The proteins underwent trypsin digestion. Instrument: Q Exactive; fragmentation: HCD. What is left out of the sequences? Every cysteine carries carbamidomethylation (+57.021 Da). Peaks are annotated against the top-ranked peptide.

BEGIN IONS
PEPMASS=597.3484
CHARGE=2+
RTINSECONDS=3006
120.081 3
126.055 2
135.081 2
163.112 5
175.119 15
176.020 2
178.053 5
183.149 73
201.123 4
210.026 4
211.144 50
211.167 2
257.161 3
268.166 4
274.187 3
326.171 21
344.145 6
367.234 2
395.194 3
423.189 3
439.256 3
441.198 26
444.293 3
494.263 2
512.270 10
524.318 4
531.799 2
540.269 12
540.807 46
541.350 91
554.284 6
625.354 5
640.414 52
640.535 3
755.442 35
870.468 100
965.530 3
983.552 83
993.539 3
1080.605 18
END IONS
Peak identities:
* 870.468 = y8
* 541.350 = y5
* 983.552 = y9
* 183.149 = a2
* 640.414 = y6
* 211.144 = b2
* 540.807 = y10++
* 755.442 = y7
* 441.198 = internal PLDD
* 326.171 = internal PLD
* 1080.605 = y10
* 175.119 = y1
* 540.269 = internal PLDDV
* 554.284 = b5
* 344.145 = internal LDD
* 524.318 = y5-NH3
* 268.166 = internal VPA
* 439.256 = b4
* 274.187 = y2
* 444.293 = y4
* 257.161 = y2-NH3
* 531.799 = y10-H2O++
* 367.234 = internal VPAV
Top hit: LPLDDVPAVVR
Est. probability: 99%
Elemental formula: C54H92N14O16; Calculated monoisotopic mass: 1192.6816 Da; Error: +0.6 ppm; Matched intensity: 92%; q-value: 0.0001; Neutral mass: 1192.682 Da